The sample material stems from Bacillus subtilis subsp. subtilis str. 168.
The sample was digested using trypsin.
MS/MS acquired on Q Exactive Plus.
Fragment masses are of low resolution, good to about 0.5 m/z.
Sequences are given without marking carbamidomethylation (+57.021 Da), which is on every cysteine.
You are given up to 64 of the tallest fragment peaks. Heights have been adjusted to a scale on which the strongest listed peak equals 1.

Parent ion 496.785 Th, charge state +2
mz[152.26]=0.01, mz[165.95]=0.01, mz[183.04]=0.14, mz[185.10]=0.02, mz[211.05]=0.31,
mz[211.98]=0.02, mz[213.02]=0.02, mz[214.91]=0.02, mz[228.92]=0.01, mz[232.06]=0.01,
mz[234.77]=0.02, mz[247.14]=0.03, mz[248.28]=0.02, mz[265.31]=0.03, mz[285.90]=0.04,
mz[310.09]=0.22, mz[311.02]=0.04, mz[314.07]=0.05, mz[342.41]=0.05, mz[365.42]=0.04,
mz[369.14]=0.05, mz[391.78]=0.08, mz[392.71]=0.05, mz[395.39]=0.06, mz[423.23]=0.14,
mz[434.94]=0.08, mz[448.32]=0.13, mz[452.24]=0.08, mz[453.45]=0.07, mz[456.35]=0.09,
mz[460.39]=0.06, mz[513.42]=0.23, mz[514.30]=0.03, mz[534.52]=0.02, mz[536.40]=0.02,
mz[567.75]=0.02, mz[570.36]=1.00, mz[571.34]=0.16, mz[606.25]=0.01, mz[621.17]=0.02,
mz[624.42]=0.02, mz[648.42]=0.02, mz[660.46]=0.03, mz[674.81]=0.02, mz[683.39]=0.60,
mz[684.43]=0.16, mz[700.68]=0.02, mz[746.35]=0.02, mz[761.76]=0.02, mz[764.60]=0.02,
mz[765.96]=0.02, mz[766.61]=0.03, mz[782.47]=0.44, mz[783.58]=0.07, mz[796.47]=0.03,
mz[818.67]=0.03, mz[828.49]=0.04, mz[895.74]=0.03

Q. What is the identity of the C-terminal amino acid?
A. R = arginine.

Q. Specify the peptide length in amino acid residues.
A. It has 10 residues.

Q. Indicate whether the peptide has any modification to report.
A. No, none.

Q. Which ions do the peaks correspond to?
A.
- a2, 183.04
- b2, 211.05
- y6²⁺, 285.90
- b3, 310.09
- y7²⁺, 342.41
- y3, 369.14
- y8²⁺, 391.78
- a4, 395.39
- b4, 423.23
- y9²⁺, 448.32
- y4, 456.35
- y5, 513.42
- y5 iso1, 514.30
- y6, 570.36
- y6 iso1, 571.34
- y7, 683.39
- y7 iso1, 684.43
- y8, 782.47
- y8 iso1, 783.58
- b9, 818.67

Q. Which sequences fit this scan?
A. PLVLGGSHGR - almost certain

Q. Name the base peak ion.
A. You are looking at y6 at m/z 570.36, which corresponds to the last 6 residues (GGSHGR), charge 1+.